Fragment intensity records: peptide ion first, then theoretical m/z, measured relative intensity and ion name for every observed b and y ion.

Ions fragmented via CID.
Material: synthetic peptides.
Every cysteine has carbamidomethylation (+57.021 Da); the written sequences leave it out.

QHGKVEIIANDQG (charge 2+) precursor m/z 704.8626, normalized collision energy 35
266.125:6 b_2
319.125:12 y_3
340.180:6 b_6++
433.168:25 y_4
504.205:100 y_5
603.317:25 b_11++
617.289:81 y_6
640.833:25 y_12++
667.347:50 b_12++
679.352:38 b_6
730.373:19 y_7
792.436:19 b_7
859.416:12 y_8
905.520:19 b_8
958.484:12 y_9
976.557:12 b_9
1090.600:6 b_10
1143.600:31 y_11
1205.627:12 b_11

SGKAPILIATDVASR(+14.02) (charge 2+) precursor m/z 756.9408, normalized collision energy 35
273.156:5 b_3
276.167:2 y_2
344.193:32 b_4
441.246:2 b_5
446.272:8 y_4
480.280:2 y_9++
534.308:1 b_11++
536.822:2 y_10++
554.330:7 b_6
561.299:7 y_5
583.843:7 b_12++
585.348:8 y_11++
619.361:3 b_13++
620.867:9 y_12++
662.347:14 y_6
667.414:14 b_7
684.914:8 y_13++
713.425:7 y_14++
733.384:33 y_7
780.498:13 b_8
846.468:26 y_8
851.535:7 b_9
952.583:4 b_10
959.552:16 y_9
1067.609:6 b_11
1072.636:4 y_10
1166.678:1 b_12
1169.689:100 y_11
1237.715:2 b_13
1240.726:19 y_12
1324.747:2 b_14

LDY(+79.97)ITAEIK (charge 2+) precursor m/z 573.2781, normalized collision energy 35
229.118:25 b_2
260.197:54 y_2
337.708:2 y_6++
389.239:17 y_3
459.223:25 y_7++
460.277:49 y_4
472.148:69 b_3
516.736:38 y_8++
561.324:88 y_5
585.232:13 b_4
674.408:45 y_6
686.280:11 b_5
757.317:10 b_6
886.359:39 b_7
917.438:100 y_7
999.443:18 b_8
1032.465:48 y_8

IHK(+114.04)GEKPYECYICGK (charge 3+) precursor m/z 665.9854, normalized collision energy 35
204.134:1 y_2
251.150:22 b_2
275.658:3 b_4++
364.165:12 y_3
404.227:3 b_6++
452.754:3 b_7++
465.196:1 y_7++
477.249:6 y_4
493.288:19 b_3
534.285:5 b_8++
550.310:4 b_4
595.254:34 y_9++
598.807:10 b_9++
640.312:8 y_5
659.302:3 y_10++
679.352:10 b_5
723.823:1 y_11++
752.334:55 y_12++
760.354:25 b_11++
800.343:14 y_6
807.447:12 b_6
816.896:12 b_12++
873.403:100 y_13++
896.911:4 b_13++
925.422:6 b_14++
929.386:12 y_7
941.932:6 y_14++
1092.449:4 y_8
1189.502:14 y_9

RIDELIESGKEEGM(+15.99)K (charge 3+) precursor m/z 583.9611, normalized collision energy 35
240.610:2 y_4++
270.192:3 b_2
294.148:2 y_2
314.177:3 b_5++
351.170:18 y_3
369.179:6 y_6++
370.719:4 b_6++
385.219:19 b_3
397.689:9 y_7++
435.240:6 b_7++
441.205:64 y_8++
478.756:9 b_8++
480.212:14 y_4
505.727:14 y_9++
514.262:32 b_4
562.269:16 y_10++
571.314:22 b_10++
609.255:18 y_5
618.811:7 y_11++
627.346:100 b_5
635.836:18 b_11++
683.332:11 y_12++
700.357:28 b_12++
728.868:5 b_13++
737.350:18 y_6
740.430:71 b_6
794.371:18 y_7
797.387:2 y_14++
802.385:9 b_14++
869.473:62 b_7
881.403:27 y_8
956.505:12 b_8
1010.446:16 y_9
1013.526:10 b_9
1123.530:2 y_10
1141.621:2 b_10

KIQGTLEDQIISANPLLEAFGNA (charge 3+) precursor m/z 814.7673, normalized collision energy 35
261.119:3 y_3
370.245:5 b_3
385.724:2 b_7++
408.188:11 y_4
427.266:3 b_4
443.237:5 b_8++
479.225:11 y_5
507.267:11 b_9++
528.314:9 b_5
563.809:45 b_10++
608.267:15 y_6
620.351:62 b_11++
641.398:15 b_6
663.867:28 b_12++
699.385:63 b_13++
721.352:23 y_7
756.407:89 b_14++
770.441:100 b_7
834.436:6 y_8
861.475:15 b_16++
885.468:12 b_8
918.017:18 b_17++
931.488:48 y_9
982.539:52 b_18++
1013.526:20 b_9
1018.057:74 b_19++
1045.531:38 y_10
1091.591:23 b_20++
1116.568:18 y_11
1120.102:26 b_21++
1126.610:25 b_10
1177.124:3 b_22++
1203.600:68 y_12
1239.694:14 b_11
1316.684:17 y_13
1397.763:2 b_13
1429.769:3 y_14

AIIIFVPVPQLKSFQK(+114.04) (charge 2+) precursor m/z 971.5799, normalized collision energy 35
298.213:3 b_3
389.214:2 y_2
411.297:5 b_4
536.283:1 y_3
545.306:8 y_8++
558.365:12 b_5
623.315:2 y_4
643.367:4 y_10++
657.433:19 b_6
692.901:3 y_11++
751.410:4 y_5
754.486:3 b_7
766.435:2 y_12++
822.977:3 y_13++
853.555:4 b_8
864.494:2 y_6
879.519:3 y_14++
1089.605:29 y_8
1188.674:2 y_9
1191.750:1 b_11
1285.726:100 y_10
1384.795:10 y_11
1406.877:2 b_13
1531.863:5 y_12
1553.945:4 b_14
1682.004:5 b_15

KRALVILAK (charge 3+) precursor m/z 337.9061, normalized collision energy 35
143.105:1 b_2++
147.113:22 y_1
166.121:6 y_3++
218.150:29 y_2
222.663:44 y_4++
235.166:4 b_4++
272.197:11 y_5++
284.700:14 b_5++
285.203:6 b_2
328.739:17 y_6++
331.234:100 y_3
356.240:1 b_3
397.784:7 b_7++
433.303:16 b_8++
442.308:20 y_8++
444.318:98 y_4
469.325:6 b_4
543.386:12 y_5
568.393:6 b_5
681.477:3 b_6

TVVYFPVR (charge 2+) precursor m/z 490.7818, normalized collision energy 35
175.119:4 y_1
201.123:40 b_2
300.192:18 b_3
371.240:12 y_3
390.724:28 y_6++
440.258:2 y_7++
463.255:13 b_4
518.309:27 y_4
610.324:6 b_5
681.372:44 y_5
780.440:100 y_6
806.445:1 b_7

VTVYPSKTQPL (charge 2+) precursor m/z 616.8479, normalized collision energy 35
201.123:3 b_2
229.155:41 y_2
300.192:6 b_3
357.213:4 y_3
385.724:10 y_7++
388.221:2 b_7++
438.745:3 b_8++
458.261:6 y_4
463.255:28 b_4
467.256:15 y_8++
502.774:11 b_9++
516.790:17 y_9++
551.301:51 b_10++
560.308:20 b_5
567.314:48 y_10++
586.356:8 y_5
647.340:3 b_6
673.388:8 y_6
770.441:100 y_7
775.435:6 b_7
876.483:38 b_8
933.504:28 y_8
1004.541:81 b_9
1032.572:9 y_9
1101.594:2 b_10

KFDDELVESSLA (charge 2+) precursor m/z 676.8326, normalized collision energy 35
203.139:6 y_2
290.171:6 y_3
377.203:14 y_4
488.735:6 b_8++
506.246:58 y_5
532.251:6 b_9++
575.767:19 b_10++
605.314:25 y_6
632.309:92 b_11++
635.267:14 b_5
718.398:8 y_7
748.351:31 b_6
847.420:100 b_7
976.462:44 b_8
1063.494:17 b_9
1150.526:44 b_10

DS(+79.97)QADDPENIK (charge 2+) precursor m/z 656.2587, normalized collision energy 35
260.197:7 y_2
283.033:2 b_2
374.240:8 y_3
411.091:7 b_3
482.128:15 b_4
503.282:1 y_4
515.246:6 y_9++
597.155:28 b_5
598.745:70 y_10++
600.335:100 y_5
712.182:37 b_6
715.362:48 y_6
830.389:37 y_7
901.426:25 y_8
938.278:3 b_8
1029.485:3 y_9
1052.320:6 b_9
1165.405:15 b_10

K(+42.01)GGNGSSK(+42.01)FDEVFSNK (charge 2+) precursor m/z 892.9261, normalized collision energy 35
261.156:5 y_2
285.156:6 b_3
348.188:42 y_3
399.199:17 b_4
400.698:3 b_8++
456.220:8 b_5
474.233:1 b_9++
495.256:99 y_4
543.252:5 b_6
578.288:4 y_9++
594.325:55 y_5
596.267:5 b_11++
621.804:1 y_10++
630.284:10 b_7
645.802:2 b_12++
665.320:1 y_11++
693.830:2 y_12++
719.336:3 b_13++
723.367:60 y_6
750.852:4 y_13++
762.852:3 b_14++
779.363:20 y_14++
800.390:13 b_8
807.873:9 y_15++
819.873:1 b_15++
838.394:75 y_7
947.458:8 b_9
985.463:100 y_8
1062.485:41 b_10
1155.568:54 y_9
1191.528:16 b_11
1242.600:73 y_10
1290.596:41 b_12
1329.632:33 y_11
1386.654:49 y_12
1437.664:28 b_13
1500.697:12 y_13
1524.697:8 b_14
1557.718:10 y_14
1614.740:6 y_15
1638.740:10 b_15